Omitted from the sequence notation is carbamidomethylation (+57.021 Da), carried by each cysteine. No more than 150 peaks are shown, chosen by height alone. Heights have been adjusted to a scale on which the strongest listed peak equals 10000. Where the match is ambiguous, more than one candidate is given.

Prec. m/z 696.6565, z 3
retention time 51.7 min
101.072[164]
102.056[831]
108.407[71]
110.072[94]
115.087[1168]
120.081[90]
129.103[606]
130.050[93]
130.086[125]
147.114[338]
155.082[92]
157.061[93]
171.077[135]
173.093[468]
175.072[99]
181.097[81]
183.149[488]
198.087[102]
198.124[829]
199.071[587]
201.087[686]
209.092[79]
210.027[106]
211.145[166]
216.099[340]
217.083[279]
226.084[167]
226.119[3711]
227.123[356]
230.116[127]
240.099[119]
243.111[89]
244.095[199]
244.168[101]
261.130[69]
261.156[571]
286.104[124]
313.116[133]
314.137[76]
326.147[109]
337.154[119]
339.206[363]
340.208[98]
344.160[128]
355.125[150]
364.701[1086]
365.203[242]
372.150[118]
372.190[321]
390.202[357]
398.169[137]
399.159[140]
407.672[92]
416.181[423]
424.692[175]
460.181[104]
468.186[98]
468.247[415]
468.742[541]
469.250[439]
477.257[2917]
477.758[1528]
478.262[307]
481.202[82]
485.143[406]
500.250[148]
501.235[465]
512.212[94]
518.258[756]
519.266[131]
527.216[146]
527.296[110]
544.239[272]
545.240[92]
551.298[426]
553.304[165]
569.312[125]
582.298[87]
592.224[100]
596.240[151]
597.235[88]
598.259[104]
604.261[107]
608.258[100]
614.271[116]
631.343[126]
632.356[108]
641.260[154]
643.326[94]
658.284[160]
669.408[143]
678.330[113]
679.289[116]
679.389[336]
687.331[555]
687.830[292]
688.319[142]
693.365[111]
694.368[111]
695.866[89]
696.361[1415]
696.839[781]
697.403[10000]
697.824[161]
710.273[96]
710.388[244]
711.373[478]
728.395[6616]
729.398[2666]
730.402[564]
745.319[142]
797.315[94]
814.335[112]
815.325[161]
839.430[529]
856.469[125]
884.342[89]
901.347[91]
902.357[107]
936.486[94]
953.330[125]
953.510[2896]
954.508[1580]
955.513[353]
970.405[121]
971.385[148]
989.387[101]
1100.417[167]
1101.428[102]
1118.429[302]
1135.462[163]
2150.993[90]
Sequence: AENTQNSSSSEPQPIQENK, 0.99
Mods: none | Chemical formula: C83H134N26O37 | Calculated monoisotopic mass: 2086.9403 Da | Precursor mass error: +3.5 ppm | Intensity explained: 65% | Backbone bonds with an ion: 13 of 18 | From protein: Ral GTPase-activating protein subunit alpha-2 (RALGAPA2, Q2PPJ7) | Location: 784-802 | Protein's organism: Homo sapiens | Measured neutral mass: 2086.948 Da
Matched peaks:
immonium Q	101.07
immonium E	102.06
y1-H2O	129.10
y1-NH3	130.09
y1	147.11
internal SS-H2O	157.06
a2	173.09
internal SS	175.07
internal PI-CO	183.15
internal NT-H2O	198.09
internal PQ-CO	198.12
internal SE-H2O	199.07
b2	201.09
internal PI	211.15
internal NT	216.10
internal SE	217.08
internal EN-H2O	226.08
internal PQ	226.12
internal PQ isotope	227.12
internal TQ	230.12
internal QN	243.11
internal EN	244.10
y2	261.16
internal SEP	314.14
internal NTQ-H2O	326.15
internal QPI	339.21
internal QPI isotope	340.21
internal NTQ	344.16
y6++	364.70
y6++ isotope	365.20
y3-H2O	372.19
y3	390.20
b4-H2O	398.17
b4-NH3	399.16
b4	416.18
y8-H2O++	468.25
y8-NH3++	468.74
y8++	477.26
y8++ isotope	477.76
y8++ 2nd isotope	478.26
y4-H2O	500.25
y4-NH3	501.24
y4	518.26
y4 isotope	519.27
b5-NH3	527.22
b5	544.24
b5 isotope	545.24
y5	631.34
b6-NH3	641.26
b6	658.28
internal PQPIQE	693.37
y6-H2O	710.39
y6-NH3	711.37
y6	728.40
y6 isotope	729.40
y6 2nd isotope	730.40
b7	745.32
b8-H2O	814.34
b8-NH3	815.33
y7-NH3	839.43
y7	856.47
b9-NH3	902.36
y8-NH3	936.49
y8	953.51
y8 isotope	954.51
y8 2nd isotope	955.51
b10-NH3	989.39
b11-NH3	1118.43
b11	1135.46

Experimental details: The sample was sourced from Homo sapiens. The sample: material: colorectal tissue, microdissected cells (FFPE); clinical group: cancer. Digestion of the proteins employed trypsin. Precursor fragmentation: HCD.